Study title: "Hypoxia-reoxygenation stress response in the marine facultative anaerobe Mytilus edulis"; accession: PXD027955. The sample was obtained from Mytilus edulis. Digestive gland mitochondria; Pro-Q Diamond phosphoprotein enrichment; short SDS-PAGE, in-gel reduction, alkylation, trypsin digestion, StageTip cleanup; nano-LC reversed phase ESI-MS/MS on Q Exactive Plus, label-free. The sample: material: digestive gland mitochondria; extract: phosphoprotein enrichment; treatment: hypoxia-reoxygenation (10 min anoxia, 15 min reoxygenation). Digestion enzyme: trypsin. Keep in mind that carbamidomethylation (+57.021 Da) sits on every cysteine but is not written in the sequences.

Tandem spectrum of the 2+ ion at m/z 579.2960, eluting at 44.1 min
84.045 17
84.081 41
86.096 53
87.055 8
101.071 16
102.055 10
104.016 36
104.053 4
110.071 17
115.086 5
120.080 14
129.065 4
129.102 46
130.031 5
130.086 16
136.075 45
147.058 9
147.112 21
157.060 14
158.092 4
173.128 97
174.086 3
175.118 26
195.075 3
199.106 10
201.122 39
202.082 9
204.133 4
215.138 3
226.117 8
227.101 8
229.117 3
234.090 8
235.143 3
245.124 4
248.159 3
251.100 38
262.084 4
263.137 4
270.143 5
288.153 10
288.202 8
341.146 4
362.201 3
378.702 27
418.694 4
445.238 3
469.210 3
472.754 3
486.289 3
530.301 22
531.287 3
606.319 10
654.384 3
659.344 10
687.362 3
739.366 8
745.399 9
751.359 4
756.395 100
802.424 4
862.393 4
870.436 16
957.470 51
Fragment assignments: Imm-E-H2O 84.045; Imm-L/I 86.096; Imm-N 87.055; Imm-Q 101.071; Imm-E 102.055; y1-NH3 158.092; a2 173.128; internal-SN-CO 174.086; y1 175.118; internal-PE-CO 199.106; b2 201.122; internal-SN 202.082; internal-PE 227.101; b3-H2O 270.143; b3 288.153; y2 288.202; internal-NPE 341.146; y6^2 378.702; y4 530.301; y5 659.344; y6-NH3 739.366; y6 756.395; y7 870.436; y8 957.470
Best match: SLSNPENQLR
Reliability: 0.90
PTMs: none
Formula: C47H80N16O18
Theoretical neutral mass: 1156.5836 Da
Mass error: -5.4 ppm
Matched intensity: 57%
Bond coverage: 7 of 9
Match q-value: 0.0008
Protein: RINT1 (MEDL_60524, A0A8S3V1R8)
Position in protein: 429-438
Protein's organism: Mytilus edulis